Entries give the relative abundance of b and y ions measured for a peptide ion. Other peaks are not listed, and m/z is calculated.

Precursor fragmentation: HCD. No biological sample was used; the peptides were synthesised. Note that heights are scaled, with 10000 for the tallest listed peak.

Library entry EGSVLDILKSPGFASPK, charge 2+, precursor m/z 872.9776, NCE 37
147.113 : 2344 = y1+
187.071 : 1085 = b2+
244.166 : 9263 = y2+
274.103 : 4856 = b3+
331.198 : 4080 = y3+
373.172 : 2495 = b4+
402.235 : 1189 = y4+
459.756 : 146 = y9++
486.256 : 818 = b5+
516.298 : 90 = y10++
549.303 : 797 = y5+
572.840 : 167 = y11++
601.283 : 2578 = b6+
606.325 : 811 = y6+
630.353 : 537 = y12++
686.895 : 352 = y13++
703.377 : 10000 = y7+
714.367 : 840 = b7+
736.430 : 150 = y14++
790.409 : 6299 = y8+
808.456 : 97 = y16++
827.451 : 277 = b8+
918.504 : 4006 = y9+
1031.588 : 3020 = y10+
1042.578 : 859 = b10+
1144.672 : 1252 = y11+
1259.699 : 2025 = y12+
1372.783 : 1136 = y13+
1414.758 : 69 = b14+

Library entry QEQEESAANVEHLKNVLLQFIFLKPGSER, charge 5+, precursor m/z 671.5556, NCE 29
175.119 : 1098 = y1+
225.126 : 158 = y6+++
258.108 : 4417 = b2+
273.138 : 2517 = y5++
337.185 : 1012 = y6++
349.538 : 220 = y9+++
386.167 : 609 = b3+
393.727 : 307 = y7++
441.247 : 433 = y11+++
448.215 : 493 = y4+
467.261 : 2754 = y8++
478.942 : 551 = y12+++
515.210 : 780 = b4+
516.636 : 322 = y13+++
523.803 : 2800 = y9++
545.268 : 10000 = y5+
597.338 : 4644 = y10++
602.959 : 263 = b16+++
630.372 : 235 = y16+++
640.653 : 272 = b17+++
644.252 : 555 = b5+
661.367 : 7695 = y11++
673.363 : 2159 = y6+
713.753 : 1062 = y18+++
717.909 : 7812 = y12++
731.284 : 701 = b6+
756.767 : 2532 = y19+++
774.451 : 3171 = y13++
786.447 : 1285 = y7+
789.790 : 2032 = y20+++
797.379 : 400 = b14++
823.985 : 644 = y14++
827.804 : 4478 = y21+++
851.483 : 4810 = y22+++
875.162 : 824 = y23+++
881.007 : 744 = y15++
904.173 : 1877 = y24+++
933.515 : 1743 = y8+
947.187 : 491 = y25+++
1046.599 : 457 = y9+
1193.668 : 377 = y10+

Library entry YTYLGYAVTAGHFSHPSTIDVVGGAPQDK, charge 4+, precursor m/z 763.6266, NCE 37
147.113 : 1385 = y1+
244.129 : 389 = y4++
262.140 : 1433 = y2+
265.118 : 3508 = b2+
390.198 : 764 = y3+
428.182 : 429 = b3+
487.251 : 10000 = y4+
558.288 : 1099 = y5+
615.310 : 1748 = y6+
672.331 : 6138 = y7+
771.400 : 2756 = y8+
804.405 : 297 = y16++
870.468 : 1425 = y9+
877.939 : 560 = y17++
946.469 : 444 = y18++
974.979 : 388 = y19++
985.495 : 1396 = y10+
1010.498 : 470 = y20++
1061.022 : 478 = y21++
1098.579 : 462 = y11+
1110.556 : 783 = y22++
1383.711 : 624 = y14+
1520.770 : 511 = y15+

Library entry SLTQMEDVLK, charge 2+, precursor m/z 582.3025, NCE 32
147.113 : 2791 = y1+
201.123 : 7349 = b2+
260.197 : 2351 = y2+
302.171 : 1576 = b3+
359.265 : 1674 = y3+
367.691 : 55 = y6++
430.230 : 254 = b4+
431.721 : 512 = y7++
474.292 : 1794 = y4+
482.244 : 1464 = y8++
538.786 : 106 = y9++
561.270 : 221 = b5+
603.335 : 3147 = y5+
690.313 : 59 = b6+
734.375 : 10000 = y6+
862.434 : 3137 = y7+
963.482 : 9106 = y8+
1076.566 : 73 = y9+

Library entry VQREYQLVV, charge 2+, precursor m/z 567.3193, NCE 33
118.086 : 744 = y1+
217.155 : 1982 = y2+
228.134 : 285 = b2+
338.674 : 315 = b5++
384.235 : 381 = b3+
402.704 : 2659 = b6++
459.246 : 928 = b7++
513.278 : 569 = b4+
676.341 : 1455 = b5+
804.400 : 9326 = b6+
906.504 : 291 = y7+
917.484 : 10000 = b7+
1016.552 : 1161 = b8+

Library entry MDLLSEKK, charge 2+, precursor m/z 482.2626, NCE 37
147.113 : 1963 = y1+
247.075 : 10000 = b2+
275.208 : 6001 = y2+
302.687 : 114 = y5++
359.229 : 366 = y6++
360.159 : 2617 = b3+
404.250 : 1271 = y3+
416.742 : 124 = y7++
491.282 : 7100 = y4+
604.366 : 5532 = y5+
717.451 : 4160 = y6+
817.412 : 117 = b7+
832.477 : 5171 = y7+

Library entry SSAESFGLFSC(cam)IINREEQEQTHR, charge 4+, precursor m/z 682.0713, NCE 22
175.071 : 4966 = b2+
175.119 : 239 = y1+
207.116 : 327 = y3++
246.108 : 1060 = b3+
271.146 : 84 = y4++
312.178 : 164 = y2+
375.151 : 2302 = b4+
399.696 : 137 = y6++
413.226 : 201 = y3+
462.183 : 898 = b5+
464.218 : 136 = y7++
480.571 : 84 = y11+++
518.266 : 171 = y12+++
541.284 : 213 = y4+
571.609 : 278 = y13+++
600.620 : 932 = y14+++
606.789 : 190 = y9++
609.251 : 399 = b6+
649.643 : 2351 = y15+++
663.811 : 894 = y10++
666.273 : 231 = b7+
670.327 : 416 = y5+
687.337 : 1022 = y16+++
706.345 : 5898 = y17+++
720.353 : 1588 = y11++
755.367 : 4683 = y18+++
776.895 : 836 = y12++
779.357 : 692 = b8+
784.378 : 9502 = y19+++
798.385 : 199 = y6+
827.392 : 5312 = y20+++
851.071 : 10000 = y21+++
856.910 : 894 = y13++
880.082 : 579 = y22+++
900.426 : 1798 = y14++
926.425 : 161 = b9+
973.961 : 1619 = y15++
1030.503 : 247 = y16++
1059.013 : 804 = y17++
1132.547 : 170 = y18++
1176.063 : 282 = y19++